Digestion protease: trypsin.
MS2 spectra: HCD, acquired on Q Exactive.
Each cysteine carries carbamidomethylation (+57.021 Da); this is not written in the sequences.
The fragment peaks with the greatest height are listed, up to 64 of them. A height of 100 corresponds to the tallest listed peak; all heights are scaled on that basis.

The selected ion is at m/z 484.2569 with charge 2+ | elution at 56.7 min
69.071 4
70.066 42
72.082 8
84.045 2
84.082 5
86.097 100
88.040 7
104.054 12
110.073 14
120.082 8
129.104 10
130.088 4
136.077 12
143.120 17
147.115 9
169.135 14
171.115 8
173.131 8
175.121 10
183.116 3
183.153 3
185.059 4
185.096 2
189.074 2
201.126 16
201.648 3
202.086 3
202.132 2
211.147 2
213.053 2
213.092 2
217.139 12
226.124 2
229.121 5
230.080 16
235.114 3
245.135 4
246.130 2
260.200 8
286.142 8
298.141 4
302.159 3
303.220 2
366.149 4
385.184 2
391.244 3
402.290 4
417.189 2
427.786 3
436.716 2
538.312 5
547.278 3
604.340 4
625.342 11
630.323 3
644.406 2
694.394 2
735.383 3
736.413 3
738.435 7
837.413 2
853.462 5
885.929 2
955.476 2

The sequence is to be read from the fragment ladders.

The 2+ precursor ion, m/z 484.2569, has neutral mass 966.499 Da.

y series, read from the C-terminus, beginning at water plus a proton (19.018):
y1 147.115: +128.097 = K
y2 260.200: +113.085 = L/I
y3 391.244: +131.044 = M
y4 538.312: +147.068 = F
y5 625.342: +87.030 = S
y6 738.435: +113.093 = L/I
From the final y ion to the whole peptide (MH+): 229.07 = a gap that may be D + N (this step gives no order)

So far the sequence reads [gap 229.07]LSFMLK, with masses in place of the unread parts. Read L as L or I.

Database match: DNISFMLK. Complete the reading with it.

DN accounts for the 229.07 gap (calc. 229.070).
Whole peptide: calculated 966.484 Da, measured 966.499.

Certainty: very high, 98%
Fragment assignments: 147.115 y_1, 260.200 y_2, 391.244 y_3, 538.312 y_4, 625.342 y_5, 738.435 y_6, 230.080 b_2, 129.104 y_1-H2O, 130.088 y_1-NH3, 213.053 b_2-NH3, 88.040 a_1, 202.086 a_2, 173.131 internal IS-CO, 183.116 internal IS-H2O, 201.126 internal IS, 217.139 internal ML-CO, 245.135 internal ML, 366.149 internal SFM, 84.082 K-NH3 immonium, 86.097 L/I immonium, 104.054 M immonium, 120.082 F immonium, 202.132 internal IS+i